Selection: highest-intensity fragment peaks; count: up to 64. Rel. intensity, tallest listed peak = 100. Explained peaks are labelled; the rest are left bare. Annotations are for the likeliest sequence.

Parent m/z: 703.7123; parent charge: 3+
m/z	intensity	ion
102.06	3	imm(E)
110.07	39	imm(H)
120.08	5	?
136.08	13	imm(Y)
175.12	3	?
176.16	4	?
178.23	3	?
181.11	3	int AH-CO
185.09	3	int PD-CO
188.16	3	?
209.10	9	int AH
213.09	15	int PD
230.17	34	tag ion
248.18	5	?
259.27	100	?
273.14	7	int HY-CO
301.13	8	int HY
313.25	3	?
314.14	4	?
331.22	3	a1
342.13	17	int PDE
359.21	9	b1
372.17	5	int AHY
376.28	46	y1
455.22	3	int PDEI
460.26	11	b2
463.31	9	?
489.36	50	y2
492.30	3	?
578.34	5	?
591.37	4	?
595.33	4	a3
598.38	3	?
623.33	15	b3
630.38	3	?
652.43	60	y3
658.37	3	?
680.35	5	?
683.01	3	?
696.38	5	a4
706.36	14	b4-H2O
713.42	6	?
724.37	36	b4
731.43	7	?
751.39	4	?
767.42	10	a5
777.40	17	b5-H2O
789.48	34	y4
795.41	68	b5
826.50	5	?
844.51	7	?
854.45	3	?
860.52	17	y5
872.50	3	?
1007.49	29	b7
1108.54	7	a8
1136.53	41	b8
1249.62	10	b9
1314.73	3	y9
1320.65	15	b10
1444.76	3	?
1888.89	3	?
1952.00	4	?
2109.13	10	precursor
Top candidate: (tmt)-ETYTAPDEIAHYIK(tmt) (confidence 99%)
Monoisotopic mass: 2108.1196 Da
Intensity explained: 76%
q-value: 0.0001
From protein: Surfactin synthase subunit 2 (srfAB, Q04747)
Organism: Bacillus subtilis
Observed mass: 2108.115 Da
Order not fixed by the main ion series: P6-D7

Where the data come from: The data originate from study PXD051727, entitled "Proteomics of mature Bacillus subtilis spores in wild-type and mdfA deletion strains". Sample: Bacillus subtilis PY79. The peptides come from proteins digested with trypsin. Measurements were performed with Orbitrap Fusion as the instrument.